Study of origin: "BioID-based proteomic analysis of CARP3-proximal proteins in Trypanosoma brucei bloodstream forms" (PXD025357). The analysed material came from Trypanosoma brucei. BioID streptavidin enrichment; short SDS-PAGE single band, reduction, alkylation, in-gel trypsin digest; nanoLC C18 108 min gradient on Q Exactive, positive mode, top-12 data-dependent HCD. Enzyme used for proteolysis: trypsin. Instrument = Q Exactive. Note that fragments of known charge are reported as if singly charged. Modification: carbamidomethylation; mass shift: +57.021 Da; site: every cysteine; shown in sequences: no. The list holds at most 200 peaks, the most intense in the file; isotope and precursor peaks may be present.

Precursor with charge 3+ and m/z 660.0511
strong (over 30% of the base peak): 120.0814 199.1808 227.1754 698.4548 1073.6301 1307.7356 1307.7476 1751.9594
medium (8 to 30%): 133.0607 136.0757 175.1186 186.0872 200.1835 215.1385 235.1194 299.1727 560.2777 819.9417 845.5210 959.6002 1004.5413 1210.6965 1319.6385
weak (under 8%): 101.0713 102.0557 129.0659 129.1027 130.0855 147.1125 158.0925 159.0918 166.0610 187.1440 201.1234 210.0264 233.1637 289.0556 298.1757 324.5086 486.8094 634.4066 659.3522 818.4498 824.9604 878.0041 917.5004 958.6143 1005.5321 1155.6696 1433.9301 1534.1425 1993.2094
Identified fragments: 102.0557 is imm(E), 120.0814 is imm(F), 158.0925 is y1-17, 175.1186 is y1, 187.1440 is internal IT-28, 199.1808 is a2, 200.1835 is a2 M+1, 201.1234 is internal TV, 215.1385 is internal IT, 227.1754 is b2, 235.1194 is internal PH, 298.1757 is internal PTV, 698.4548 is y6, 819.9417 is y14^2, 845.5210 is y7, 958.6143 is y8, 1073.6301 is y9, 1210.6965 is y10, 1307.7476 is y11, 1751.9594 is y15
Best candidate: LIITTEPHDLFPTVLLR
Probability correct: 99%
Modified residues: none
Calculated mass: 1977.1299 Da
Error: +0.8 ppm
Intensity explained: 69%
Organism: Trypanosoma brucei
Neutral mass: 1977.131 Da